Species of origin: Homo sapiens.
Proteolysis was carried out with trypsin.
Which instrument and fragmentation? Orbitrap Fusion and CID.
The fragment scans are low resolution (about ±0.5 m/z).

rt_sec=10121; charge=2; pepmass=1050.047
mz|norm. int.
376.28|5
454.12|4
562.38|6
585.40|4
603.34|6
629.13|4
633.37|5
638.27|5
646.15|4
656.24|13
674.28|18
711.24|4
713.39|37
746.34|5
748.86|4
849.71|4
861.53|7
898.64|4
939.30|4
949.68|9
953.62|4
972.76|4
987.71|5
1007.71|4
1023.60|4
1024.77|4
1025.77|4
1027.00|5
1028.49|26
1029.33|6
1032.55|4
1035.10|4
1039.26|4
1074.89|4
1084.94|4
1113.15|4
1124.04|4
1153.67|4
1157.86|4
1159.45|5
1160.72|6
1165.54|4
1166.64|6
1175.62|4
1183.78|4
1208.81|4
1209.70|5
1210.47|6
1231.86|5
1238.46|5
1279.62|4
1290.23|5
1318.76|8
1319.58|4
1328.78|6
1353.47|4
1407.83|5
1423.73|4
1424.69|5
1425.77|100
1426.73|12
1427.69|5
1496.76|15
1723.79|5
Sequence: ESDTGLAPPALWDLAADK(tmt) (confidence 99%)
Modifications: a TMT 6/10/11-plex tag on K18; Bond coverage: 10 of 17; Species: Homo sapiens; Neutral mass: 2098.079 Da
Explained peaks: y11 = 1425.77, y11++ = 713.39, b7 = 674.28, y12 = 1496.76, b7-H2O = 656.24, y11 isotope = 1426.73, y6 = 861.53, y8 = 1160.72, b6 = 603.34, y10 = 1328.78, y3 = 562.38, y1 = 376.28, y11-H2O = 1407.83, y5 = 746.34, b17 = 1723.79, y9 = 1231.86, y4 = 633.37, b6-H2O = 585.40